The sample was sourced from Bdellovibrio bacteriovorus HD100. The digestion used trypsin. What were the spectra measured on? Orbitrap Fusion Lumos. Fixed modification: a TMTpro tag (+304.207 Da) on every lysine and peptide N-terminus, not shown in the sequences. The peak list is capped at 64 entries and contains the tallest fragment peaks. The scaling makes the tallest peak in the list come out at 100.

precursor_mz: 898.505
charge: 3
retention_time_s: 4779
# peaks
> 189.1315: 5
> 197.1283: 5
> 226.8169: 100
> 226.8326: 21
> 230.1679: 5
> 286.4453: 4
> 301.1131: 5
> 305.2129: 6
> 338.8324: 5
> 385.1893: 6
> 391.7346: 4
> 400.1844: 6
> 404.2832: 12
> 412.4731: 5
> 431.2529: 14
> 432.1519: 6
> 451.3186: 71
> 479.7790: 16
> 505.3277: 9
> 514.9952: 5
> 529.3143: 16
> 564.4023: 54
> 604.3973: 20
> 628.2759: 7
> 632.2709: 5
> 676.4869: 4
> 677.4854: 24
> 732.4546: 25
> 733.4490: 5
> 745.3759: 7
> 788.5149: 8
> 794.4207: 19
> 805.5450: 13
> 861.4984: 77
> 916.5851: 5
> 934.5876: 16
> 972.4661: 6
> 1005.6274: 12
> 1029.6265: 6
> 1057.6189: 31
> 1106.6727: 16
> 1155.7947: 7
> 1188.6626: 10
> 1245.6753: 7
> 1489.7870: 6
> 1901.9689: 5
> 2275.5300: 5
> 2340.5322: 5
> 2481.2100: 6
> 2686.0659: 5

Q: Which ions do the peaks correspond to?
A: 451.3186: y(1), 564.4023: y(2), 677.4854: y(3), 805.5450: y(4), 934.5876: y(5), 1005.6274: y(6), 1106.6727: y(7), 404.2832: b(1), 505.3277: b(2), 604.3973: b(3), 732.4546: b(4), 861.4984: b(5), 1057.6189: b(7), 1188.6626: b(8), 1245.6753: b(9), 788.5149: y(4)-NH3, 916.5851: y(5)-H2O, 1029.6265: a(7), 197.1283: int. PV, 301.1131: int. GEN, 385.1893: int. PVMG, 400.1844: int. GENV, 432.1519: int. MGEN, 628.2759: int. PVMGEN, 305.2129: whole tag

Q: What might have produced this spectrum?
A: VTVQEPVMGENVTAEQLIK 99%

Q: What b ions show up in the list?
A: b1, b2, b3, b4, b5, b7, b8 and b9.

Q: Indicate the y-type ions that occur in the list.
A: y1, y2, y3, y4, y5, y6 and y7.